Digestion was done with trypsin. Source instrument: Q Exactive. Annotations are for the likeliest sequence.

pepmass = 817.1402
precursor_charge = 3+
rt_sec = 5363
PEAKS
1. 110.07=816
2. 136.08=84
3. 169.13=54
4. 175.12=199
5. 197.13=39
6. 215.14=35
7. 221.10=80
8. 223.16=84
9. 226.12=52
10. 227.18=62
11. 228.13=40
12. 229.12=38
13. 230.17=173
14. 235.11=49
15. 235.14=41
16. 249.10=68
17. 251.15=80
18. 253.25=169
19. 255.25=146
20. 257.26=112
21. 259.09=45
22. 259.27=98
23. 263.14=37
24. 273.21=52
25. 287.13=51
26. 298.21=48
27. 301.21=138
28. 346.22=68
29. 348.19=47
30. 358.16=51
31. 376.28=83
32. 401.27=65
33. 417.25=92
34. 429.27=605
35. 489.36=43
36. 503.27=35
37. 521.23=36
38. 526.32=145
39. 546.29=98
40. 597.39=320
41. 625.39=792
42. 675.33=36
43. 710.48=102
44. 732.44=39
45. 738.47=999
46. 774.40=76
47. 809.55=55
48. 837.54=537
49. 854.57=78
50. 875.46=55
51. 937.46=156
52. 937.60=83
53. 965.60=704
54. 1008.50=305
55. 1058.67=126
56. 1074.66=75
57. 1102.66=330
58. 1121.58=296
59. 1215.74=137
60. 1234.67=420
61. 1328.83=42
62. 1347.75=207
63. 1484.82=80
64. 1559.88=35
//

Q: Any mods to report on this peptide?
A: Yes, as follows: a TMT 6/10/11-plex tag on the N-terminus.

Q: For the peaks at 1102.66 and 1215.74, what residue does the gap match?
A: They sit 113.08 apart, and that matches leucine or isoleucine (L/I) (residue mass 113.08).

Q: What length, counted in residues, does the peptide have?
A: The peptide has 19 residues.

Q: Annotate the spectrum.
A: 175.12 -> y(1), 417.25 -> y(3), 546.29 -> y(4), 675.33 -> y(5), 774.40 -> y(6), 937.46 -> y(7), 1008.50 -> y(8), 1121.58 -> y(9), 1234.67 -> y(10), 1347.75 -> y(11), 1484.82 -> y(12), 301.21 -> b(1), 429.27 -> b(2), 526.32 -> b(3), 625.39 -> b(4), 738.47 -> b(5), 837.54 -> b(6), 965.60 -> b(7), 1102.66 -> b(8), 1215.74 -> b(9), 1328.83 -> b(10), 287.13 -> y(2)-NH3, 273.21 -> a(1), 401.27 -> a(2), 597.39 -> a(4), 710.48 -> a(5), 809.55 -> a(6), 937.60 -> a(7), 1074.66 -> a(8), 169.13 -> int. PV-CO, 197.13 -> int. PV, 223.16 -> int. HL-CO, 226.12 -> int. QP, 227.18 -> int. LL, 228.13 -> int. VQ, 229.12 -> int. VE, 235.11 -> int. AY, 235.14 -> int. YV-CO, 251.15 -> int. HL, 259.09 -> int. EE, 263.14 -> int. YV, 298.21 -> int. LLA, 348.19 -> int. LAY, 358.16 -> int. VEE, 521.23 -> int. YVEE, 110.07 -> imm. H, 136.08 -> imm. Y, 230.17 -> intact tag

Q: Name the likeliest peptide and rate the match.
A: (tmt)-AQPVLVQHLLLAYVEEIER
Certainty: high, 99%

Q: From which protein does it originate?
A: argininosuccinate lyase (KIW84_051596, A0A9D5AG87, Pisum sativum), residues 234 to 252.

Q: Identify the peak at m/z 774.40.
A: Peak at m/z 774.40, assigned y(6): the last 6 residues (VEEIER), charge 1+.

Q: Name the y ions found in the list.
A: y1, y3, y4, y5, y6, y7, y8, y9, y10, y11 and y12.